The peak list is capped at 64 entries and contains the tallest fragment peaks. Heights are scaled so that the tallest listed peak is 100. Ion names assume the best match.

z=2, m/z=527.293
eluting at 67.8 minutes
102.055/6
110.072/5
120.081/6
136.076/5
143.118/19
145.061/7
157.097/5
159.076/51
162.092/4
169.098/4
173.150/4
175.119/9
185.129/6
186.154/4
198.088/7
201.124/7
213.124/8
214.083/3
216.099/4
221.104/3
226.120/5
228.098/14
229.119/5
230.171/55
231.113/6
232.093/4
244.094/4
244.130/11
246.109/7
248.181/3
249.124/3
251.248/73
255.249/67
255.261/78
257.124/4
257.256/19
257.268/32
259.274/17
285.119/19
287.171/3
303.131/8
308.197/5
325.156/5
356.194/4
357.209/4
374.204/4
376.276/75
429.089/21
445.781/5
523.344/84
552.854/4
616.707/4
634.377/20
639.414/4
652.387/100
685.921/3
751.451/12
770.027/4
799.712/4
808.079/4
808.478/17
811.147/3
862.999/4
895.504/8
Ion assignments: y1 +K[TMT6plex] at 376.276, y2 +F at 523.344, y3 +E at 652.387, y4 +V at 751.451, y5 +G at 808.478, y6 +S at 895.504, b2 +SA at 159.076, b3 +S at 246.109, b4 +G at 303.131, y3-H2O at 634.377, b3-H2O at 228.098, b4-H2O at 285.119, int SG at 145.061, int GV at 157.097, int ASG-H2O at 198.088, int VE-CO at 201.124, int ASG at 216.099, int SGV-H2O at 226.120, int VE at 229.119, int SGV at 244.130, E immonium at 102.055, F immonium at 120.081, intact tag at 230.171
Putative peptide: SASGVEFK[TMT6plex]
Chance of being right: 99%
Alternative assignments: n/a
Modifications: a TMT 6/10/11-plex tag on K8
Elemental formula: C44[13C]4H77N10[15N]O15
Backbone bonds with an ion: 6 of 7
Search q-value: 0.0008
Protein match: Non-selective voltage-gated ion channel VDAC2 (A0A3Q2FYY3)
Species: Cyprinodon variegatus
Stretches of unproven order: S1-A2

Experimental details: In terms of species, the sample is from Cyprinodon variegatus. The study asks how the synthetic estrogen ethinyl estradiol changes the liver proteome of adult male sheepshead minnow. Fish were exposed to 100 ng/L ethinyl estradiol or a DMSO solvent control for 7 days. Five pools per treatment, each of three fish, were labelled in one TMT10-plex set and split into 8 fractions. enzyme=trypsin. The instrument in this experiment was LTQ Orbitrap Elite.